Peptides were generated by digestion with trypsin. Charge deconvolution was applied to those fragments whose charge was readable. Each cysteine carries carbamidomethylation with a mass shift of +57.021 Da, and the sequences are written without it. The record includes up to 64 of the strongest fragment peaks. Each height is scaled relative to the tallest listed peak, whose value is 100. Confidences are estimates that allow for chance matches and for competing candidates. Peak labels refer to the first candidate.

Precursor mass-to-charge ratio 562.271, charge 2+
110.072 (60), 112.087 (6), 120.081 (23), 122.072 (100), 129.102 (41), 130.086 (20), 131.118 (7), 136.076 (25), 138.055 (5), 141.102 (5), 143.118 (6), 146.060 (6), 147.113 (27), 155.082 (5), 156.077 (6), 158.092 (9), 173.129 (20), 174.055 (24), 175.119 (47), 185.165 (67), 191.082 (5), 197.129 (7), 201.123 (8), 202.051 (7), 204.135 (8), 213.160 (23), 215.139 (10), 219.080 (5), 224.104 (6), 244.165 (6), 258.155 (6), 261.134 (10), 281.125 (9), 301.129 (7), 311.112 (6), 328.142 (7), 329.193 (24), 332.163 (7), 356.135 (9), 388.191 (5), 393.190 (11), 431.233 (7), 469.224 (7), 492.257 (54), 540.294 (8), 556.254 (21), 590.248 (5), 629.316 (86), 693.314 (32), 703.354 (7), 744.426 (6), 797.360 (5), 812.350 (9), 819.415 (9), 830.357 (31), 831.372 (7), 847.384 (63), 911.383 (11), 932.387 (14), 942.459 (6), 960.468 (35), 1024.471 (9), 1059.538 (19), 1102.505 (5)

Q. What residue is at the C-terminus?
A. That is arginine (R).

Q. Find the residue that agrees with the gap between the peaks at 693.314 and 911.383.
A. It works out to 218.069, which fits tryptophan (W) with dioxidation (residue mass 218.069).

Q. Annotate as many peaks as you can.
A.
175.119	y1 +R
393.190	y3 +AM(+15.99)
556.254	y4 +Y
693.314	y5 +H
911.383	y6 +W(+31.99)
1024.471	y7 +L
213.160	b2 +VL
431.233	b3 +W(+31.99)
158.092	y1-NH3
258.155	y2-CH4SO
329.193	y3-CH4SO
492.257	y4-CH4SO
629.316	y5-CH4SO
847.384	y6-CH4SO
960.468	y7-CH4SO
185.165	a2
110.072	imm. H
112.087	imm. R-NH3
136.076	imm. Y

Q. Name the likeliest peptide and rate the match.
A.
1. VLW(+31.99)HYAM(+15.99)R, probable

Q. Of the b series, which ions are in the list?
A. b2 and b3.

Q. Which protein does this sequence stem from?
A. Glucosidase II subunit alpha (L8B8V1, Spodoptera frugiperda), residues 77 to 84; number of other genes with the same peptide: 2.

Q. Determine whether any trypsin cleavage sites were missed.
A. No, none.

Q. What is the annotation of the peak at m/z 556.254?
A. For m/z 556.254, the assignment is y4: the last 4 residues (YAMR), charge 1+.